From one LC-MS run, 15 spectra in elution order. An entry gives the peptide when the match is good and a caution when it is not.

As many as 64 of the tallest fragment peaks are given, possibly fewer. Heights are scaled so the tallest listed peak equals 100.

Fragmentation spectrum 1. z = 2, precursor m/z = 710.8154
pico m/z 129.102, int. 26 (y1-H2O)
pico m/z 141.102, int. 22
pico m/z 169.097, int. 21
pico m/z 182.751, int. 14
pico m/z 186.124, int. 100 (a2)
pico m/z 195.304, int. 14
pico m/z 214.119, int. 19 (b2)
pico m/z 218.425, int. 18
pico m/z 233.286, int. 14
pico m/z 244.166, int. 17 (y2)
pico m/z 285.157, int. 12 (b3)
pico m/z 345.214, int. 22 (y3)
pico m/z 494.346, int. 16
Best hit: NVADEGDM[+15.9949]EVTPK (65%)

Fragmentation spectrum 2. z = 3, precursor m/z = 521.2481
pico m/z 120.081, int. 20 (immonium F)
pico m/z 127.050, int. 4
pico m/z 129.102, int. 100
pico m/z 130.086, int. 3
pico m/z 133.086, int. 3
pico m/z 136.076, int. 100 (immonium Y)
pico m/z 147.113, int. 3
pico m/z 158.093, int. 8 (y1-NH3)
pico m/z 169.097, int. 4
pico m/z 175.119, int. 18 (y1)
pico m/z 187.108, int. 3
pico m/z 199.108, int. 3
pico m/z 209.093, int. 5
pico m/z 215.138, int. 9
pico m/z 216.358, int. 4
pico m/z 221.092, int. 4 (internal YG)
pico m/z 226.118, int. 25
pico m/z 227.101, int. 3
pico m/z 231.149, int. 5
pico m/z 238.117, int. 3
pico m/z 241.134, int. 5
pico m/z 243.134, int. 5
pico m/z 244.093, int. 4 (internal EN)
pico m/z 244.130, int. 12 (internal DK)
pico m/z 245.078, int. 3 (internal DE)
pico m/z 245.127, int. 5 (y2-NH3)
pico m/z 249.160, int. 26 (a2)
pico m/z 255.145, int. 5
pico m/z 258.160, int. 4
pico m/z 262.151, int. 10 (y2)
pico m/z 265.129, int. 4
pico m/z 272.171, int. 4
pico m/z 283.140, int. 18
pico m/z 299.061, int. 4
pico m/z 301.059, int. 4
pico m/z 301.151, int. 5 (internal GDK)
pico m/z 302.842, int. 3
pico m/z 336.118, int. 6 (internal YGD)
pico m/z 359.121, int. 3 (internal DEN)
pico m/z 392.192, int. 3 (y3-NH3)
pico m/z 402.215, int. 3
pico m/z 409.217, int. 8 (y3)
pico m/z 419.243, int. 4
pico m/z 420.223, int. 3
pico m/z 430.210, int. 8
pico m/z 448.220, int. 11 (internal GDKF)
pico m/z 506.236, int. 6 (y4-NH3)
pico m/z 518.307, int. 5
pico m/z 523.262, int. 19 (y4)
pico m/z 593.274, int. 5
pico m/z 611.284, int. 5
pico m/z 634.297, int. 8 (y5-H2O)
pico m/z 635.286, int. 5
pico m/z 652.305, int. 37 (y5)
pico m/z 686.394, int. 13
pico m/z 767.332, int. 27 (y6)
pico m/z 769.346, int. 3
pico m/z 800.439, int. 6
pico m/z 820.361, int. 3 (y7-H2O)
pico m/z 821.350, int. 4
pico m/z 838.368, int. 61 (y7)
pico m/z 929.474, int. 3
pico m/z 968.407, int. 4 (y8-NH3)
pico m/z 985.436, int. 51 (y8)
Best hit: IYGDKFADENFSR (99%)

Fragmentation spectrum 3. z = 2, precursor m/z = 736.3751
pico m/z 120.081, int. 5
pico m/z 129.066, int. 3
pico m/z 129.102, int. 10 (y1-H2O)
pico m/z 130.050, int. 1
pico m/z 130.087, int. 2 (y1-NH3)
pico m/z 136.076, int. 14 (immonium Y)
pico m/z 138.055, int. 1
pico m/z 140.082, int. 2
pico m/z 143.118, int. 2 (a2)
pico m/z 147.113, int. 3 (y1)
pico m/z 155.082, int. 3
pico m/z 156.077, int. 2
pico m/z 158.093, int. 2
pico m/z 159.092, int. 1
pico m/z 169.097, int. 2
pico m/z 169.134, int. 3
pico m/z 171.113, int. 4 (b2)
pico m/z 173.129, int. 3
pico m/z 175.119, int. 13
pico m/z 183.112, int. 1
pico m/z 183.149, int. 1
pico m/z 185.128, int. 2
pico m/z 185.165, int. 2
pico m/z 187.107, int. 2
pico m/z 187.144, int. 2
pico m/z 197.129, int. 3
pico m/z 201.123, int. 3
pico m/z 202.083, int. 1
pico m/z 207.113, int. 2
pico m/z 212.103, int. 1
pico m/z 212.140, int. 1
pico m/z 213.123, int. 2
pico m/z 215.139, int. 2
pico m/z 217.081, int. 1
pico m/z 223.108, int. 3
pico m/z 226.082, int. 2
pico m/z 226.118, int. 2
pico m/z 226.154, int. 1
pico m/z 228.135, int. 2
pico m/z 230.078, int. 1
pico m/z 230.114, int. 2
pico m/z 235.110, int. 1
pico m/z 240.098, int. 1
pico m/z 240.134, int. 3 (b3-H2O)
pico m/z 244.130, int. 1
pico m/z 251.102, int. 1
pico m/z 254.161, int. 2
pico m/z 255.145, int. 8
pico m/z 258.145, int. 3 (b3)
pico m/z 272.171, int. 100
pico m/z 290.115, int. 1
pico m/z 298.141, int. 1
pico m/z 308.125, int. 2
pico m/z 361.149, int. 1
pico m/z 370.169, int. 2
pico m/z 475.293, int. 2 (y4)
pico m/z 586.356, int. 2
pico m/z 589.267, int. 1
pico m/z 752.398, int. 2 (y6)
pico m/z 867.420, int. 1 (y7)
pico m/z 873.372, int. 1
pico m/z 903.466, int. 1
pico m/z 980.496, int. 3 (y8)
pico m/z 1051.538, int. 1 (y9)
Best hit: LGSYALDNYTQVK (98%)

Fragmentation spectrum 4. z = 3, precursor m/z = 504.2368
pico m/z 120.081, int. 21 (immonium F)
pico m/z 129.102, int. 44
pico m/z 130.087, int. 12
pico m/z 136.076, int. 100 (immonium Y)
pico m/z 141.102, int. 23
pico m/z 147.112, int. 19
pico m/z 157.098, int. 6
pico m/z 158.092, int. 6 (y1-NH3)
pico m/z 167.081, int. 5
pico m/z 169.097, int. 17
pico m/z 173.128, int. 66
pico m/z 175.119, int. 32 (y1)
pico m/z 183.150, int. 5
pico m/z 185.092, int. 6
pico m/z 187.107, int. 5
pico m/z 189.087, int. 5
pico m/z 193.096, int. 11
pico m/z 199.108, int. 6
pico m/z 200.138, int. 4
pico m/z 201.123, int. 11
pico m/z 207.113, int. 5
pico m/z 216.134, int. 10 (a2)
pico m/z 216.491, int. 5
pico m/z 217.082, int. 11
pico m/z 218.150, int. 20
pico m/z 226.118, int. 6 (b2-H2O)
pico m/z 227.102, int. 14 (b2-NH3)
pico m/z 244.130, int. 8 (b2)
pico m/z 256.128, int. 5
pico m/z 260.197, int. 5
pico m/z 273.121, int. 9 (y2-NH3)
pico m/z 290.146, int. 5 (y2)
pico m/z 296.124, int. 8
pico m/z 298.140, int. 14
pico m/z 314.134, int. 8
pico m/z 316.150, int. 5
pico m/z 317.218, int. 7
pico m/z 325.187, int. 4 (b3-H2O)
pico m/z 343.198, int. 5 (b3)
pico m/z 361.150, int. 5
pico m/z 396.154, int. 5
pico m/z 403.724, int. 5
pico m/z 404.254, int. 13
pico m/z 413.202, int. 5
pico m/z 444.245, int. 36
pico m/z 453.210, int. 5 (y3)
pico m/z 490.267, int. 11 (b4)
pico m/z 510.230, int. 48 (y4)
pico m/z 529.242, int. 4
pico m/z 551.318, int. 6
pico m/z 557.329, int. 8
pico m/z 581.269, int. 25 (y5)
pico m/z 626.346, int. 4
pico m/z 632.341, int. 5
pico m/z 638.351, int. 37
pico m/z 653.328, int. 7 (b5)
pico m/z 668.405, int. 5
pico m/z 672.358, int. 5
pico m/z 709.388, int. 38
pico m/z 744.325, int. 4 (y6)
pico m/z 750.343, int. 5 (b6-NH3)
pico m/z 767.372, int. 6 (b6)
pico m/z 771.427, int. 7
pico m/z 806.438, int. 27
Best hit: KS[+27.9949]VFYNYAGYDR (70%); [+27.9949]-KSVFYNYAGYDR (20%)
Localization is not certain.

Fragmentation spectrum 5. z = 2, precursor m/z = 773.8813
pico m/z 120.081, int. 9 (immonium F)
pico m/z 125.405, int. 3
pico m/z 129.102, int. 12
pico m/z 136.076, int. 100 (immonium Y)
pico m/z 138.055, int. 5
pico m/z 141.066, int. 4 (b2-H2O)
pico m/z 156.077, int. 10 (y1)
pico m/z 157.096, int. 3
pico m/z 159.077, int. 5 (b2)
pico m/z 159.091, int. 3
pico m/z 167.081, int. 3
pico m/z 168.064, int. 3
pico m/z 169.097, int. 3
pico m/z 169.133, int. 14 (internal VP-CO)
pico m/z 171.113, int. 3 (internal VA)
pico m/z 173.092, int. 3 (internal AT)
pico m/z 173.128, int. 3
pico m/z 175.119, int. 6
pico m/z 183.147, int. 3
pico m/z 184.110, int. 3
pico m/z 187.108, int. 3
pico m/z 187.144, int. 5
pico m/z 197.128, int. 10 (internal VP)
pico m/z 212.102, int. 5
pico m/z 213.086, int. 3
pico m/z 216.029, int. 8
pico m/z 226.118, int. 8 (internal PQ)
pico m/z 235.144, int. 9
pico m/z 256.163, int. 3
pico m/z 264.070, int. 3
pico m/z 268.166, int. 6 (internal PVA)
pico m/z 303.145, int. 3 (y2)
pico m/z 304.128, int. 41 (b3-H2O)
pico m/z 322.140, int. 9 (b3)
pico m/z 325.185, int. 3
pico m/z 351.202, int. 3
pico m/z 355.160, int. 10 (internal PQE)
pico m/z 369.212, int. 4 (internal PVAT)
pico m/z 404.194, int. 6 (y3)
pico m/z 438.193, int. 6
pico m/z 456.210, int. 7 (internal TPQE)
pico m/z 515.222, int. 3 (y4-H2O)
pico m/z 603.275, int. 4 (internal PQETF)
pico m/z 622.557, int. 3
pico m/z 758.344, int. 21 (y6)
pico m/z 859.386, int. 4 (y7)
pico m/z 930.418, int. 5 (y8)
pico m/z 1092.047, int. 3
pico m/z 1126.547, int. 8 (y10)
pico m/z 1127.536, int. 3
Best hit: GTYVPVATPQETFH (99%)

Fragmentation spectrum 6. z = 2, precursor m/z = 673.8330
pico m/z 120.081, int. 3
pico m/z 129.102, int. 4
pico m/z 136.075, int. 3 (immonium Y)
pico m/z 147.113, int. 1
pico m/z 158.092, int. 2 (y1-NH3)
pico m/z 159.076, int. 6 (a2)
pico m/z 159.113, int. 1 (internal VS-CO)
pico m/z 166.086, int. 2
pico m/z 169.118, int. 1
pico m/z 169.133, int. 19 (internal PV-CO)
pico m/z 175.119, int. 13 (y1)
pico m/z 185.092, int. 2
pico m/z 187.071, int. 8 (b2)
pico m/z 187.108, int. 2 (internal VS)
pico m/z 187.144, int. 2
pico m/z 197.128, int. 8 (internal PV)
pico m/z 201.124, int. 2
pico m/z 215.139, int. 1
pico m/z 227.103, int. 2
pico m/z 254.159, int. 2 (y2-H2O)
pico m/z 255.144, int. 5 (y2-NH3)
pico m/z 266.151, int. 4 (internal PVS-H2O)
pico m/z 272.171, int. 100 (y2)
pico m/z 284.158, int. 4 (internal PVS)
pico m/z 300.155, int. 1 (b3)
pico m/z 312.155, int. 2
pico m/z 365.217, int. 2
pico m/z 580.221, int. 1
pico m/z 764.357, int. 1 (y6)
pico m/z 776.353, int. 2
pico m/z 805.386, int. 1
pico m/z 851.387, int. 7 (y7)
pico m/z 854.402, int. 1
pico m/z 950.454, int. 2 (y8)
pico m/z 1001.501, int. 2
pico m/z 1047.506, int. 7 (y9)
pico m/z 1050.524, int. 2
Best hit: DAIPVSVS[+27.9949]YDPR (80%)

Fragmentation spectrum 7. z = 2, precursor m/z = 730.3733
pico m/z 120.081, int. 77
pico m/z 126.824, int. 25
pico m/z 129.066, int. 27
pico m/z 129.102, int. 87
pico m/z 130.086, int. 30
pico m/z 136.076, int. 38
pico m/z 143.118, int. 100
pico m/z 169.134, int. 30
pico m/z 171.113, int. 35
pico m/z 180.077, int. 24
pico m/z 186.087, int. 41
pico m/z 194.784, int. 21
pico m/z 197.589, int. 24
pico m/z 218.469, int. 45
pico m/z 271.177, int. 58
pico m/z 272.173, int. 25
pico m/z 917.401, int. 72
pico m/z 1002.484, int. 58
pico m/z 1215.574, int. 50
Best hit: unknown

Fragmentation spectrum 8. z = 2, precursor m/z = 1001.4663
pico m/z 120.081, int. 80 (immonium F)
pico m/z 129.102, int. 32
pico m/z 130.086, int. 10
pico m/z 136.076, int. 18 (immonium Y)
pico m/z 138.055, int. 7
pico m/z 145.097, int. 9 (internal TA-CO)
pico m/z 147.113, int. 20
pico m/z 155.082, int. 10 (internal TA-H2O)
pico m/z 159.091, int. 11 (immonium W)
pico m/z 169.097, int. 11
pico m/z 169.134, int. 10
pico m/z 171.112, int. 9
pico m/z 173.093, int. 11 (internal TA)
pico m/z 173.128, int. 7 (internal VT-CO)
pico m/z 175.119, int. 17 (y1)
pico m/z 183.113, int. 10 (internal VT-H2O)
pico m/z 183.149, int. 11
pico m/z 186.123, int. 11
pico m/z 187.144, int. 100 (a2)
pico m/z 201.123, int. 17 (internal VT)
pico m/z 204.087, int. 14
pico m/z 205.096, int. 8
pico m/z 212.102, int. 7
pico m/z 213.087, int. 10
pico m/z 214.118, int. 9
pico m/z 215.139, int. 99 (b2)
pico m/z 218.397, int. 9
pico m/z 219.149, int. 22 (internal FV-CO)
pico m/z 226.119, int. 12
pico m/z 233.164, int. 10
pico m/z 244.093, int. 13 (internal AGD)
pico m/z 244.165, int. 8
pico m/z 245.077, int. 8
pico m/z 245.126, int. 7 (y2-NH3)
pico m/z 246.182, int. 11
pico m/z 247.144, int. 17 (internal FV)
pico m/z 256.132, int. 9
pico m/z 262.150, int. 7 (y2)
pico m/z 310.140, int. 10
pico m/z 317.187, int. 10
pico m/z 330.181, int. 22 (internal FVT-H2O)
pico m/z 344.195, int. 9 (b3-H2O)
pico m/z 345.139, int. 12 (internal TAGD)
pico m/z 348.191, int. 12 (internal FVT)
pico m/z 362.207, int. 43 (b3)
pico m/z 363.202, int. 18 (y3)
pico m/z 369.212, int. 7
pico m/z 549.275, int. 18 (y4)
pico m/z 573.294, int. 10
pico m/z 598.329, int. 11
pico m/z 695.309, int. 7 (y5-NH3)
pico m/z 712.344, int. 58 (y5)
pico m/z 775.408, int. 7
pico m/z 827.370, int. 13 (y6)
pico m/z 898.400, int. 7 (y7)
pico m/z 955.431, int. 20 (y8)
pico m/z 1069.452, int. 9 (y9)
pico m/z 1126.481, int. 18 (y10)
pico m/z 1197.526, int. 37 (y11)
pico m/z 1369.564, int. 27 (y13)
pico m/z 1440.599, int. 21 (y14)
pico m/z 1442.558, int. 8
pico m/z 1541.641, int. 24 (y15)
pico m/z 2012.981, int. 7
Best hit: TIFVTAGDAGNGADYWTSR (75%)

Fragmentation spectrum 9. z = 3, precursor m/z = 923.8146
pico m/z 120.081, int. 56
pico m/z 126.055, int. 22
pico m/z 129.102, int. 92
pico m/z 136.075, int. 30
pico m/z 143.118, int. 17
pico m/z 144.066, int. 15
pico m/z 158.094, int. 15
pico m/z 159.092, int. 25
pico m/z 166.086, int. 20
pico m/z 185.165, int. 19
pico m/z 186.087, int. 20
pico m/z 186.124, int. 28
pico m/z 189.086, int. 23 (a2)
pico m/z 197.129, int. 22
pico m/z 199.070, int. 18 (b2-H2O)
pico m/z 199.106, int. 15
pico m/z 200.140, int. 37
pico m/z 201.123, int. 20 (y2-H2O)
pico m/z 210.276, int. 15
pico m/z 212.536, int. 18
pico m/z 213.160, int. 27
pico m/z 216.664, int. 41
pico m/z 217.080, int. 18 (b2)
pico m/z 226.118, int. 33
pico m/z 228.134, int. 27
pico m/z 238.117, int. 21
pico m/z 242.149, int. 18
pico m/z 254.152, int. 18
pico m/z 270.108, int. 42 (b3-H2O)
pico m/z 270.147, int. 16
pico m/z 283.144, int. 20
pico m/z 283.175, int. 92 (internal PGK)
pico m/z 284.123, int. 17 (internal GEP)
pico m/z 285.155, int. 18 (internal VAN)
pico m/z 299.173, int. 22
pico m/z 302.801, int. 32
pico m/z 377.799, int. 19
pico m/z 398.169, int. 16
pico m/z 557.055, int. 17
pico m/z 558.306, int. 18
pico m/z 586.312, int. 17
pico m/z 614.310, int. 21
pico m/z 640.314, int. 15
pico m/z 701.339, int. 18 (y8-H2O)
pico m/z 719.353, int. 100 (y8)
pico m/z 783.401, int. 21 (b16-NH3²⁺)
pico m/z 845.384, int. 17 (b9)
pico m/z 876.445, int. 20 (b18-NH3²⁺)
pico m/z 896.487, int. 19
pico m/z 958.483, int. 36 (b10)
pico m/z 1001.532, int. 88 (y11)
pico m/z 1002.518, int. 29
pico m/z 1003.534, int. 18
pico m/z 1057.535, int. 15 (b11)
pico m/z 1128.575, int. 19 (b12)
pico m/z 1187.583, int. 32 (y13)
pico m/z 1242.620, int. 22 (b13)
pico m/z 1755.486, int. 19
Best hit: DTASGKLGDLVANIQVGEPGKPGTSTGLS (90%)

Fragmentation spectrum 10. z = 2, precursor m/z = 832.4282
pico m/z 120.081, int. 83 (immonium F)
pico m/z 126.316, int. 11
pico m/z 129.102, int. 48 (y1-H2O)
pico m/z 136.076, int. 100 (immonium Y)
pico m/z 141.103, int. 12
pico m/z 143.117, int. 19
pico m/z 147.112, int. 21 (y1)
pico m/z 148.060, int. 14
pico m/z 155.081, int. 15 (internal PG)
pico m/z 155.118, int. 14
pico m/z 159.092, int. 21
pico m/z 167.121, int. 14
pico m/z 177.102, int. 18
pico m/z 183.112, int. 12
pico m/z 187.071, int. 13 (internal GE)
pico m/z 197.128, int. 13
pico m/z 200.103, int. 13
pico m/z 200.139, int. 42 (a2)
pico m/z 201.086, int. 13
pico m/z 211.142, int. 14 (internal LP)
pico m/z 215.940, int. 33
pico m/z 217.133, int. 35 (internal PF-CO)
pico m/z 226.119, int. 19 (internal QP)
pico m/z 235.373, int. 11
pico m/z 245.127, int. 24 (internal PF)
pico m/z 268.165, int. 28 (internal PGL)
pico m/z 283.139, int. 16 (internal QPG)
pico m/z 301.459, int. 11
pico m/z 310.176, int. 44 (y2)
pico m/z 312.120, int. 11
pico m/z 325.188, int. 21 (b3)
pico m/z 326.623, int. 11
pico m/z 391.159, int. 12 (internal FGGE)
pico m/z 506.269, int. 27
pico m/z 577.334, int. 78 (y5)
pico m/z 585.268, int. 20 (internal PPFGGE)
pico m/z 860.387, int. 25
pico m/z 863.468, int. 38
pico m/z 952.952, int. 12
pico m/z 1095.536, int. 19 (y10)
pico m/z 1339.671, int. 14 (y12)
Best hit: NLPPFGGEFQPGLYK (80%)

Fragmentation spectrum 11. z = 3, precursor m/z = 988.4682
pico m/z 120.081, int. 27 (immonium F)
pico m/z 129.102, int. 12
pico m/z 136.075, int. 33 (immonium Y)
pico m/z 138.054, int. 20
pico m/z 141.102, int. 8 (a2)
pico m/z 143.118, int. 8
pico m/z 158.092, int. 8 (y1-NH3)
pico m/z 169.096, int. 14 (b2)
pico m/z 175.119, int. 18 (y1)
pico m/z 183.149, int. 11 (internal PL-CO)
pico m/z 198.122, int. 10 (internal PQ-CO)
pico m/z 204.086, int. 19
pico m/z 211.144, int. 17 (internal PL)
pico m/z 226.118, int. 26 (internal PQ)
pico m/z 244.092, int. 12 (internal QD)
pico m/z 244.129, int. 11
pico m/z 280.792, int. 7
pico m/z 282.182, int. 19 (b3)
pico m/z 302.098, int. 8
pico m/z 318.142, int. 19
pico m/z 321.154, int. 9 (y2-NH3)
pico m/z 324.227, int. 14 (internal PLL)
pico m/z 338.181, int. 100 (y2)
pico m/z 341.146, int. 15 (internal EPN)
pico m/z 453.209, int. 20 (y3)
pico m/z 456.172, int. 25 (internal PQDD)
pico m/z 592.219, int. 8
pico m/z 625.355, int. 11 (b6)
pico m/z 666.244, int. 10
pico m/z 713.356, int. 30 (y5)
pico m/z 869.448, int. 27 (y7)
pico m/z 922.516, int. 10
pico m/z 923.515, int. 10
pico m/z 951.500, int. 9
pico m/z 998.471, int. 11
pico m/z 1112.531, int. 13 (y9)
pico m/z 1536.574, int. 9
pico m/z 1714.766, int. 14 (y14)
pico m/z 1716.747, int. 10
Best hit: APLLTEPNNGNGAPQDDFNEGVFIDYR (90%)

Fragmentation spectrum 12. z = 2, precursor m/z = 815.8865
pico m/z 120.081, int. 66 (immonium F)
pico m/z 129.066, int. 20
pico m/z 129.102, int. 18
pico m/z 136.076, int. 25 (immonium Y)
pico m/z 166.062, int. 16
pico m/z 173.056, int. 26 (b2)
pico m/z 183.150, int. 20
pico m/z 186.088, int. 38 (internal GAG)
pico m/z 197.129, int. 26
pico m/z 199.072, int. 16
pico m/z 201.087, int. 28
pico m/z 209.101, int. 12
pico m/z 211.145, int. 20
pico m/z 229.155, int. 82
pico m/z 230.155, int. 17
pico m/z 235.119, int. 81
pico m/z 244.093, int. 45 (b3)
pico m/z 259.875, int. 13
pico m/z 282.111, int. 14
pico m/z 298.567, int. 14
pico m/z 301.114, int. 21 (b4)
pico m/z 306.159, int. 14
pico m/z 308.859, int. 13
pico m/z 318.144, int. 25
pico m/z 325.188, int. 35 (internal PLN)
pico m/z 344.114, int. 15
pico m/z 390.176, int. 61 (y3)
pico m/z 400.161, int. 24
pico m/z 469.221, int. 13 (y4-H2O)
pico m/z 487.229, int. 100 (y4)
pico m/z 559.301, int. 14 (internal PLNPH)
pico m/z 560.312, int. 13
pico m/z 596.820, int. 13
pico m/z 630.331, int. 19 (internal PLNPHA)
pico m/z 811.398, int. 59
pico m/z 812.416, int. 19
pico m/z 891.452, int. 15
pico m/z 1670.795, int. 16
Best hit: DGAGQMFIPLNPHAY (90%)

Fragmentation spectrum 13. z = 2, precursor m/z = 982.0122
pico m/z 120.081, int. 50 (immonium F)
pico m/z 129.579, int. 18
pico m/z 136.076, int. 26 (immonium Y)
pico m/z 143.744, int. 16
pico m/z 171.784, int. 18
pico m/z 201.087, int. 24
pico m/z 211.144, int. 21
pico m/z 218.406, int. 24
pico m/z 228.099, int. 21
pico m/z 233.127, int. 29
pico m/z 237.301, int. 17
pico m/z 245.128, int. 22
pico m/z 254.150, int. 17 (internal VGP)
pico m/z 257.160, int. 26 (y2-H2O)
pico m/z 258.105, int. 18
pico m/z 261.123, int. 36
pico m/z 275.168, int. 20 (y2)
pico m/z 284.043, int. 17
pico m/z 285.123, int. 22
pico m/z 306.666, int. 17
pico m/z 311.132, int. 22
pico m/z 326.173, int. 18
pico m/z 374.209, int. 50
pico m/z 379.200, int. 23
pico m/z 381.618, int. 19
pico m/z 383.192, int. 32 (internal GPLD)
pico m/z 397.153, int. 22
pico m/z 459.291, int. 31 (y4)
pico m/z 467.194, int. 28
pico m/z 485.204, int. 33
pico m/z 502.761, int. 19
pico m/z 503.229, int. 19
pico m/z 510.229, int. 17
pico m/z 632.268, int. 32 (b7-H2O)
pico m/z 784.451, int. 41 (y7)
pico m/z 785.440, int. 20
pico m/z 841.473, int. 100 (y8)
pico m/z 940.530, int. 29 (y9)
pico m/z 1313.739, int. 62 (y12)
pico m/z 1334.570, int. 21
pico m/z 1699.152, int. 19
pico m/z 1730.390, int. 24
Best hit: GSGTAEFPYLVGPLDAIQK (90%)

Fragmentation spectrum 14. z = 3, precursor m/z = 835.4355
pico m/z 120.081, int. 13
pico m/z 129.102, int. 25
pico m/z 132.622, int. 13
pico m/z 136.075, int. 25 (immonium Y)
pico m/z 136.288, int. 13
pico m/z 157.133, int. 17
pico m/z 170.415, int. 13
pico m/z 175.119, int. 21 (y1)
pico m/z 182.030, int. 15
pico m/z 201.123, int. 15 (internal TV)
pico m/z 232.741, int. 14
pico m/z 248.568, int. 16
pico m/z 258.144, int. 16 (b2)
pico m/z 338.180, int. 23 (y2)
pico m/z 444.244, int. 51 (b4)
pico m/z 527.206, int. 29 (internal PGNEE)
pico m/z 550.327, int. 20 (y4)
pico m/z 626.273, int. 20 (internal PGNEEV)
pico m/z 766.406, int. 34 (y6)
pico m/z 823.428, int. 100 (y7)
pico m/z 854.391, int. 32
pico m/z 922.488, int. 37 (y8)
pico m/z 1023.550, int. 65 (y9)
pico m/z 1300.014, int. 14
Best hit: KESVPGNEEVIDAITVGSEVLYR (90%)

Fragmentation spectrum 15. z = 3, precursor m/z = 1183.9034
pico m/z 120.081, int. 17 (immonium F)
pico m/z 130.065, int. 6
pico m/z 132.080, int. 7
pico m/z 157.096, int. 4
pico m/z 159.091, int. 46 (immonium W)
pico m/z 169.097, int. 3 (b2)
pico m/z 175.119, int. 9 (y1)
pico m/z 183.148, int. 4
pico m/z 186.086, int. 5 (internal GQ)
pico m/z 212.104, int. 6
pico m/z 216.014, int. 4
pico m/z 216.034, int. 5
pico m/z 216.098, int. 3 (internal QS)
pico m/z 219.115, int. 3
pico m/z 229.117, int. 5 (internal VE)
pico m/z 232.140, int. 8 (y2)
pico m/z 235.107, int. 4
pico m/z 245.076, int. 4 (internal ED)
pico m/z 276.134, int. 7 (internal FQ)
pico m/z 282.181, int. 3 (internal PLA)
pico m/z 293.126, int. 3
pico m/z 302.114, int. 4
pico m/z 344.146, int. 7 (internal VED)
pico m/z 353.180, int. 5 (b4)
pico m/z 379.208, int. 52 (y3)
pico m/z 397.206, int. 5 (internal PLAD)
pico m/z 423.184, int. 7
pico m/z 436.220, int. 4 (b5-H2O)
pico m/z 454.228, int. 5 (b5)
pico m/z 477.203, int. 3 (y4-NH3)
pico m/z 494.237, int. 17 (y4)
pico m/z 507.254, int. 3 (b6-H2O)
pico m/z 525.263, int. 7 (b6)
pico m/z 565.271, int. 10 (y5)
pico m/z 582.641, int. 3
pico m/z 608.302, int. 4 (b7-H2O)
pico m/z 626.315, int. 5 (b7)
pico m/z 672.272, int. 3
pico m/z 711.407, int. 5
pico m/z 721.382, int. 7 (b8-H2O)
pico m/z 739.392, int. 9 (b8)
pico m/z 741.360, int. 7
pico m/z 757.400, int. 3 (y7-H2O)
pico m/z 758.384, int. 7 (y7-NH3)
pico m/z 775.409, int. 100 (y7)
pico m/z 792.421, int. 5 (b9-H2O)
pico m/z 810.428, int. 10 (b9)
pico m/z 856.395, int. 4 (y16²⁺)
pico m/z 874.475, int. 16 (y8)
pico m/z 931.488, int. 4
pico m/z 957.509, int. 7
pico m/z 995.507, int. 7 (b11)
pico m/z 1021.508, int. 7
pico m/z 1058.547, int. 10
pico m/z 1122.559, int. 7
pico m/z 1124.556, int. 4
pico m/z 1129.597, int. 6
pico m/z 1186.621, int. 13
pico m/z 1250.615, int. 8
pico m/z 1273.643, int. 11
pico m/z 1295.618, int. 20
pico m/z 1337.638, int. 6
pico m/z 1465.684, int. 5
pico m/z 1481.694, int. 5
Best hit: APSPTATLAGQN[+0.9840]AEWIVEDFQSGATMVPLADFGR with an M+1 precursor (65%); APSPTATLAGQNAEWIVEDFQ[+0.9840]SGATMVPLADFGR with an M+1 precursor (20%)

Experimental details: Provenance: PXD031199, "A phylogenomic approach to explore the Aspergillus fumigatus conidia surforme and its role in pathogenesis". Sample details: material: conidial surface peptides (trypsin shaving); medium: potato dextrose agar. The digesting enzyme was trypsin. Spectra were acquired on Q Exactive HF.